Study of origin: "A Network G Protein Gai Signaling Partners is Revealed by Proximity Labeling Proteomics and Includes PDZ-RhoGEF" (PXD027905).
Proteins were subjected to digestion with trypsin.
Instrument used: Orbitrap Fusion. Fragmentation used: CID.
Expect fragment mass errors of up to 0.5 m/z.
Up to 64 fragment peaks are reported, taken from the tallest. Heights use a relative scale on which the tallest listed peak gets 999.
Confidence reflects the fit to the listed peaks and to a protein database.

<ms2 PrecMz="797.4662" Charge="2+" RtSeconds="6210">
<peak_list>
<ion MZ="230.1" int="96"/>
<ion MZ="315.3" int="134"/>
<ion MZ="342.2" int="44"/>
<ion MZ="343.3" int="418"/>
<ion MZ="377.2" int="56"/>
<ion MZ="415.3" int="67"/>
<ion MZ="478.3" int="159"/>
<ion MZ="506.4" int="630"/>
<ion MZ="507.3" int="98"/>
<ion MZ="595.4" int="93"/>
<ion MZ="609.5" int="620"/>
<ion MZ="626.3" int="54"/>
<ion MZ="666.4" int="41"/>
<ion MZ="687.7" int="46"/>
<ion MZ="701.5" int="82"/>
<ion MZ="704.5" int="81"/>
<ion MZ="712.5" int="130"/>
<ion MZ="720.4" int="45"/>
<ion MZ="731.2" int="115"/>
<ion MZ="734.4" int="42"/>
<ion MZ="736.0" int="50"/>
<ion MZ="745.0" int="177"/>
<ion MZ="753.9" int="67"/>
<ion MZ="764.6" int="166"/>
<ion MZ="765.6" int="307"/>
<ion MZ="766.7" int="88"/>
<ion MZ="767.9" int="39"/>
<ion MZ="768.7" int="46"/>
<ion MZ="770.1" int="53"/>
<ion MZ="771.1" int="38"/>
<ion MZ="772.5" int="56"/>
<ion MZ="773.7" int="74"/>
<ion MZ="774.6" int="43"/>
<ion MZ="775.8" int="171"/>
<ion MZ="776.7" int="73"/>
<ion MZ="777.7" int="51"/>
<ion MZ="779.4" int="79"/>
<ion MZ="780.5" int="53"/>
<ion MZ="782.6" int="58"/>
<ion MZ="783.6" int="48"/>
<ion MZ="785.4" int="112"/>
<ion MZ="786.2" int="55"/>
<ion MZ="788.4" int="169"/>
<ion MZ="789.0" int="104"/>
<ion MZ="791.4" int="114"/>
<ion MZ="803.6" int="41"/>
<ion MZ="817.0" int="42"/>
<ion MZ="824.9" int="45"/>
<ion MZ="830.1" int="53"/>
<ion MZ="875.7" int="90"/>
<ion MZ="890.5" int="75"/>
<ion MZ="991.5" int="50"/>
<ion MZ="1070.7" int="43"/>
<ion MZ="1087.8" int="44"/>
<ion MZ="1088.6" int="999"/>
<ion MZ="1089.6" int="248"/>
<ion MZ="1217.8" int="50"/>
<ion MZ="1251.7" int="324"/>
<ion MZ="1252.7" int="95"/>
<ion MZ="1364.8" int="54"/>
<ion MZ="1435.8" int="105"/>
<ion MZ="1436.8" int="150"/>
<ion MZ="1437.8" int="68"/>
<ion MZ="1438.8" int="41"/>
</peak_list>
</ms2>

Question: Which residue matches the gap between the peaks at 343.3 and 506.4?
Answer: Observed 163.1, residue mass 163.1, matched to tyrosine (Y).

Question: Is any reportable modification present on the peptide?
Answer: Yes, the following: a TMT 6/10/11-plex tag on the N-terminus and a TMT 6/10/11-plex tag on K7.

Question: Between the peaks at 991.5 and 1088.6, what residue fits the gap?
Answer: gap=97.1; residue=proline (P); residue mass=97.1

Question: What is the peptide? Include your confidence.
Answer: (tmt)-LYPTVGK(tmt)PSSS (99%)

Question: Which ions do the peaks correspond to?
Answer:
a1: 315.3
b1: 343.3
y4: 377.2
a2: 478.3
b2: 506.4
b2 13C: 507.3
b7++: 609.5
y10++: 626.3
b9++: 701.5
b4: 704.5
y5: 734.4
b10++: 745.0
b5-H2O: 785.4
b5-H2O 13C: 786.2
precursor-H2O++: 788.4
y6: 791.4
b5: 803.6
y7: 890.5
y8: 991.5
y9-H2O: 1070.7
y9: 1088.6
y9 13C: 1089.6
b7: 1217.8
y10: 1251.7
y10 13C: 1252.7

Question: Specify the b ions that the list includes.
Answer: b1, b2, b4, b5, b7, b9 and b10.

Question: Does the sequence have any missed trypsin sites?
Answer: Missed sites: 0.

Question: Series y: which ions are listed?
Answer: y4, y5, y6, y7, y8, y9 and y10.

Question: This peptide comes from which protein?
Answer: Mitochondrial fission process protein 1 (MTFP1, Q9UDX5), residues 156 to 166.